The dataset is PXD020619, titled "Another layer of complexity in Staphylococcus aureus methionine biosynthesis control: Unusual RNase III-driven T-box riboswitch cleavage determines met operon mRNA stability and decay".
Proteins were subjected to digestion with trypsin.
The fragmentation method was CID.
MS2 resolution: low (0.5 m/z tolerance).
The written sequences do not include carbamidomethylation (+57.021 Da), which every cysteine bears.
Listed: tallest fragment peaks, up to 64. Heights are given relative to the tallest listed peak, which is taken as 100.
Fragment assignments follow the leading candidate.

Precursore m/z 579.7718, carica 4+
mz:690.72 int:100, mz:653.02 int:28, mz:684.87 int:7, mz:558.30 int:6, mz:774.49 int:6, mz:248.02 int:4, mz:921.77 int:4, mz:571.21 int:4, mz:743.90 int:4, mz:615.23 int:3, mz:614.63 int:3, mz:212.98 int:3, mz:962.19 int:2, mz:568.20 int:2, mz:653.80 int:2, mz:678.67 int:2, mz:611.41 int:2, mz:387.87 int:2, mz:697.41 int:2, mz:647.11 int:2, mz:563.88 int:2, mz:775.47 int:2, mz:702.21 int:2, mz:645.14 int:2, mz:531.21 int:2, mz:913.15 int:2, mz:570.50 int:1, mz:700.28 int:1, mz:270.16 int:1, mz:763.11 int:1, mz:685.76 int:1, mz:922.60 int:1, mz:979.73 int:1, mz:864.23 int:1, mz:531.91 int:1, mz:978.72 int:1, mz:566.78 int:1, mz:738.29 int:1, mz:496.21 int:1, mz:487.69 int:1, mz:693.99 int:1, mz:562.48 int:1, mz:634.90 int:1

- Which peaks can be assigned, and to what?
    248.02 b2
  611.41 y5
  653.02 y16^3+
  690.72 y17^3+
  743.90 y18^3+
  774.49 y6
  775.47 y6 iso1
  921.77 y15^2+

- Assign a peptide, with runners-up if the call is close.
  SCLNDCYDKVSSIYDHLVK (secure, 99%)